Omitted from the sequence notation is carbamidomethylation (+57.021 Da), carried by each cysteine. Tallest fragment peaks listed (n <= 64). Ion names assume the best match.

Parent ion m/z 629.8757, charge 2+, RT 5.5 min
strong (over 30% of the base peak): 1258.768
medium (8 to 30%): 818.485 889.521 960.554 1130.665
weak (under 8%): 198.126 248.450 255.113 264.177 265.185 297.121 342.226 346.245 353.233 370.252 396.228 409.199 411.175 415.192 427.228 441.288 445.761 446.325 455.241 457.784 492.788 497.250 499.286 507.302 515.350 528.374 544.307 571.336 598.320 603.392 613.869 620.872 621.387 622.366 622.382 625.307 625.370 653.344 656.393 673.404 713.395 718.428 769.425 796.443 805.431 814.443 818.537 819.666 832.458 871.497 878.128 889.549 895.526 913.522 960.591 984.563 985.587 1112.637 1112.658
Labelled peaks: 1258.768 (p); 818.485 (y8); 1130.665 (y12); 960.554 (y10); 889.521 (y9); 1112.637 (b12); 796.443 (b9-H2O); 913.522 (b10); 441.288 (b5); 603.392 (y6); 492.788 (b11(2+)); 814.443 (b9); 370.252 (b4); 871.497 (y9-H2O); 620.872 (p-H2O(2+)); 346.245 (y3); 984.563 (b11); 713.395 (b8); 895.526 (b10-H2O)
Proposed sequence: KAVAATNGTVAKK
Est. probability: 99%
PTMs: none
Chemical formula: C54H99N17O17
Calculated mass: 1257.7405 Da
Intensity explained: 69%
Backbone bonds with an ion: 10 of 12
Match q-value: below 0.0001
Stretches of unproven order: A2-V3, T6-N7

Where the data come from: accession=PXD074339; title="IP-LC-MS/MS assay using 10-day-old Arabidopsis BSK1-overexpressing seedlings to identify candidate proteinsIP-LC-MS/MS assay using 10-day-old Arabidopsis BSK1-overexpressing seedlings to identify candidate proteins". The origin of the sample is Arabidopsis thaliana. Sample conditions: material: seedlings; time: 10 days; extract: anti-GFP immunoprecipitation. The peptides result from digestion with trypsin. Note that the data were acquired on timsTOF Pro with CID fragmentation.